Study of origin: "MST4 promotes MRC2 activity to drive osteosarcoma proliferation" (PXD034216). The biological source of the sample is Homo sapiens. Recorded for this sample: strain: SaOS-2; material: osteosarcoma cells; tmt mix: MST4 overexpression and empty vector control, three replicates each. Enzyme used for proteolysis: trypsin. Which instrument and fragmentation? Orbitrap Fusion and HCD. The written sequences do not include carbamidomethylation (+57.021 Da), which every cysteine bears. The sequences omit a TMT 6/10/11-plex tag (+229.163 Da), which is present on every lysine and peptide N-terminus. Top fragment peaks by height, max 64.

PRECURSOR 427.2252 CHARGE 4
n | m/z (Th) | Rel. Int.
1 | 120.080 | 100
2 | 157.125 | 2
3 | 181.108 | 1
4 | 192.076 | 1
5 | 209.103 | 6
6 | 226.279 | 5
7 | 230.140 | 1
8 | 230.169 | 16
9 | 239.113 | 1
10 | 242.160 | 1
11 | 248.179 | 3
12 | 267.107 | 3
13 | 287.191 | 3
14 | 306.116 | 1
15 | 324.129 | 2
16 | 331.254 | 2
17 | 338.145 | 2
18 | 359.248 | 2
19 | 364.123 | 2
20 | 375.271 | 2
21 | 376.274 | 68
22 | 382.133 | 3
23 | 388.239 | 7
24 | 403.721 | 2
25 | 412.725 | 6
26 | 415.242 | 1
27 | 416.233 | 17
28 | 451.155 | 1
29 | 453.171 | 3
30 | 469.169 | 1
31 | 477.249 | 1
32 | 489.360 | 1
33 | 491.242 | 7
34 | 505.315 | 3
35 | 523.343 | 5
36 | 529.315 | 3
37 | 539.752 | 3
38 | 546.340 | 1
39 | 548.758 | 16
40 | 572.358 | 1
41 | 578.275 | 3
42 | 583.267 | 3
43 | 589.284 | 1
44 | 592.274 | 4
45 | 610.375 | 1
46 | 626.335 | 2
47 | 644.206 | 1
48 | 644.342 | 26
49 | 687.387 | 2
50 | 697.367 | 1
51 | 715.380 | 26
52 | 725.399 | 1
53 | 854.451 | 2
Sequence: GEIDAHEDSFK
How sure: 99%
PTMs: only the fixed ones | Formula: C69[13C]8H118N16[15N]2O25 | Calculated mass: 1704.8725 Da | Explained intensity: 89% | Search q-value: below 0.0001 | Protein match: Spectrin alpha chain, non-erythrocytic 1 (SPTAN1, Q13813) | Location: 408-418 | Neutral mass: 1704.872 Da | Order taken from the database: H6-E7
Fragment assignments:
y1	376.274
y2	523.343
y3	610.375
y4	725.399
y8 2+	589.284
b1	287.191
b2	416.233
b3	529.315
b4	644.342
b5	715.380
b7 2+	491.242
b8 2+	548.758
b9 2+	592.274
y1-NH3	359.248
b4-H2O	626.335
b5-H2O	697.367
b8-H2O 2+	539.752
b9-H2O 2+	583.267
a2	388.239
a5	687.387
internal AH-CO	181.108
internal AH	209.103
internal HE-CO	239.113
internal HE	267.107
internal DAH	324.129
internal AHE	338.145
internal HED-H2O	364.123
internal HED	382.133
internal DAHE	453.171
internal HEDS	469.169
imm. F	120.080
cleaved tag	230.169